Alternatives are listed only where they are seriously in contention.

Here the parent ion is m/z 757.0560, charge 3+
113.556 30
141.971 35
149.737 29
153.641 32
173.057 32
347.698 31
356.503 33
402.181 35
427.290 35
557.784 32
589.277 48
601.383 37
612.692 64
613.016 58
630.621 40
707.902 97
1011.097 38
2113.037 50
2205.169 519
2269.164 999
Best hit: [+42.0106]-M[+15.9949]EDDRK[+229.1629]DAVYGTPQK[+229.1629] (60%); another sequence or form (40%)
Measured neutral mass: 2268.146 Da
Matched peaks: parent (2269.16), b7^2 (589.28), y3 (601.38)

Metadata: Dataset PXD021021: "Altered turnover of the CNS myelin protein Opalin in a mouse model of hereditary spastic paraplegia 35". The biological source of the sample is Mus musculus. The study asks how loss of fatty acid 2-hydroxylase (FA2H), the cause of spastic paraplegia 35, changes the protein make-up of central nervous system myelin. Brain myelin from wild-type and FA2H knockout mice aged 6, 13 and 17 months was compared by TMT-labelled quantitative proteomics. Experimental condition: material: brain myelin; mixed conditions: wild type and FA2H knockout at 6, 13 and 17 months. Proteins were digested with trypsin. Analysis was carried out on LTQ Orbitrap Velos. Where isotope peaks gave a fragment's charge, it was converted to its singly charged m/z.